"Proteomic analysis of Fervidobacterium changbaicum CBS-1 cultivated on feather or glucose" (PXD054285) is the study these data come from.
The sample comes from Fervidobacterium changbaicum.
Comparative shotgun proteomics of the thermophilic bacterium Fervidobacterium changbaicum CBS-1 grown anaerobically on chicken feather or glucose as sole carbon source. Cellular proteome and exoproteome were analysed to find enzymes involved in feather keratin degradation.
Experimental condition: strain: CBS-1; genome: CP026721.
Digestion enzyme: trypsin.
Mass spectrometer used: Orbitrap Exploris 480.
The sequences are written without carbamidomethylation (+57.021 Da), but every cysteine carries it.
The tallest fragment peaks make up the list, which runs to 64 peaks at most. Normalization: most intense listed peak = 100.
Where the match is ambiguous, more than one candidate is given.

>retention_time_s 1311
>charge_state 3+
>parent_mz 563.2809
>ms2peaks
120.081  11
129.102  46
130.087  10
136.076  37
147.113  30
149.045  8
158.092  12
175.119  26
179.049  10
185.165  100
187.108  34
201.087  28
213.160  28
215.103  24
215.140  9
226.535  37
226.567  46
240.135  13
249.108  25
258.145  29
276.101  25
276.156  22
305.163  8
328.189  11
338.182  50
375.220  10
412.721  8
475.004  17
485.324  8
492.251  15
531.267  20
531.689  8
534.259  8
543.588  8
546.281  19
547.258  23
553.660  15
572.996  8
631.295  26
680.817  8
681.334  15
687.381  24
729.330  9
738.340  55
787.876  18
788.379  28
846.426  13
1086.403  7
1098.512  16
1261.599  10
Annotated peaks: 147.113 y1, 276.156 y2, 375.220 y3, 846.426 y7, 492.251 y8(2+), 1098.512 y9, 1261.599 y10, 631.295 y10(2+), 680.817 y11(2+), 738.340 y12(2+), 787.876 y13(2+), 213.160 b2, 328.189 b3, 129.102 y1-18, 130.087 y1-17, 258.145 y2-18, 729.330 y12-18(2+), 185.165 a2, 187.108 int. VD-28, 215.103 int. VD, 136.076 immonium Y, 788.379 y13(2+) iso1
ID: IVDVYDHNDNKVEK (99%)
Modified residues: none
Formula: C73H114N20O26
Explained intensity: 54%
Observed mass: 1686.821 Da
Termini: one end was not made by the enzyme
Residues whose order the peaks leave open: N8-K11